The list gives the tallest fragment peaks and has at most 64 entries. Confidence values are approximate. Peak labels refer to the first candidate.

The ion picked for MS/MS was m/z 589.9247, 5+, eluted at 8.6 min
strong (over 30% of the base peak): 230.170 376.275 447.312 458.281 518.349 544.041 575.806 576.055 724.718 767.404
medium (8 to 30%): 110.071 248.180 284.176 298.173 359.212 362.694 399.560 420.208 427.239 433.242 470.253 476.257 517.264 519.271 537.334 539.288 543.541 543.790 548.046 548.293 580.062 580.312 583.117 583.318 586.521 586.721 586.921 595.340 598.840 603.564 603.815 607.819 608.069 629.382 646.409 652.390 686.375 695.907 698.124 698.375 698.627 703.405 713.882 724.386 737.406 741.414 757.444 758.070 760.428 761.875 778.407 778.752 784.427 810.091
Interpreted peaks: 376.275 y1 +K[TMT6plex]; 447.312 y2 +A; 518.349 y3 +A; 646.409 y4 +Q; 652.390 y8(2+); 695.907 y9(2+) +S; 760.428 y10(2+) +E; 741.414 y14(3+); 784.427 y15(3+) +E; 359.212 b1 +[TMT6plex]-E; 458.281 b2 +V; 595.340 b3 +H; 298.173 b3(2+); 724.386 b4 +E; 362.694 b4(2+); 420.208 b5(2+) +D; 598.840 b6(2+) +K[TMT6plex]; 399.560 b6(3+); 433.242 b7(3+) +T; 713.882 b8(2+) +E; 476.257 b8(3+); 778.407 b9(2+) +E; 519.271 b9(3+); 686.375 b12(3+) +SGK[TMT6plex]; 724.718 b13(3+) +D; 767.404 b14(3+) +Q; 810.091 b15(3+) +Q; 629.382 y4-NH3; 757.444 y5-NH3; 586.521 p-NH3(5+); 110.071 Imm-H; 230.170 whole tag; 586.721 p-NH3(5+) iso1; 586.921 p-NH3(5+) iso2
First choice: [TMT6plex]-EVHEDK[TMT6plex]TEESGK[TMT6plex]DQQAAK[TMT6plex]
Confidence: 0.99
Formula: C114[13C]16H213N29[15N]4O43
Calculated mass: 2944.5913 Da
Precursor error: -1.4 ppm
Share of listed intensity explained: 65%
Backbone bonds with an ion: 16 of 17
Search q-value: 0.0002
Protein: tRNA (guanine(26)-N(2))-dimethyltransferase (CTHT_0038300, G0S8J4)
Taxon: Chaetomium thermophilum
Neutral mass: 2944.587 Da

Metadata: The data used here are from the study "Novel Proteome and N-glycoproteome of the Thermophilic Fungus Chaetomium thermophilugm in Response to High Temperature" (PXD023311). The sample was obtained from Thermochaetoides thermophila. Recorded for this sample: strain: CGMCC 3.17990; material: mycelium; medium: CCM medium; time: 3 days growth; temperature: 30, 50 and 55 °C mixed in one TMT set; fraction: 3. Protein cleavage by trypsin. Tandem mass spectra were obtained on Q Exactive Plus by means of HCD fragmentation.